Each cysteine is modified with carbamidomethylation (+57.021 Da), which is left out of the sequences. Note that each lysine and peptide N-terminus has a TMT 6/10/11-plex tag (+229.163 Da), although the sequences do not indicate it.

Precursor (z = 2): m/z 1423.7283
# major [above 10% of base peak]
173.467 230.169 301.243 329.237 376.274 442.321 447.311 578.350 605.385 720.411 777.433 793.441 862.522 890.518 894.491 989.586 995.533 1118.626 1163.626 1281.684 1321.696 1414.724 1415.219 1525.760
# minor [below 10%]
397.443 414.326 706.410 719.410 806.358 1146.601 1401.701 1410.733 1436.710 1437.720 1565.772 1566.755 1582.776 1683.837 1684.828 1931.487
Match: VLYDGLVEYEDGTPATTSQMAK - 0.99
Modifications: only the fixed ones; Molecular formula: C120[13C]8H202N26[15N]2O42S; Share of listed intensity explained: 90%; Bonds covered: 20 of 21; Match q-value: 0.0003; Measured neutral mass: 2845.442 Da; Order taken from the database: P14-A15
Annotation: 376.274: y1, 447.311: y2, 578.350: y3, 706.410: y4, 793.441: y5, 894.491: y6, 995.533: y7, 1163.626: y9, 1321.696: y11, 1436.710: y12, 1565.772: y13, 329.237: b1, 442.321: b2, 605.385: b3, 720.411: b4, 777.433: b5, 890.518: b6, 989.586: b7, 1118.626: b8, 1281.684: b9, 1410.733: b10, 1525.760: b11, 1582.776: b12, 1683.837: b13, 1146.601: y9-NH3, 301.243: a1, 414.326: a2, 862.522: a6, 1414.724: parent-H2O^2, 1415.219: parent-NH3^2, 230.169: tag ion, 1684.828: b13 13C

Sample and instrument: Organism: Thermochaetoides thermophila. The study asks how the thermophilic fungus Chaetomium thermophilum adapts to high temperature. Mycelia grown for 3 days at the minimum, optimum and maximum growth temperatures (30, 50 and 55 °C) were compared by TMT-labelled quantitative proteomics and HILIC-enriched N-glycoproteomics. Conditions of this sample: strain: CGMCC 3.17990; material: mycelium; medium: CCM medium; time: 3 days growth; temperature: 30, 50 and 55 °C mixed in one TMT set; fraction: 11. Enzyme used for proteolysis: trypsin. Recorded with HCD fragmentation (instrument: Q Exactive Plus).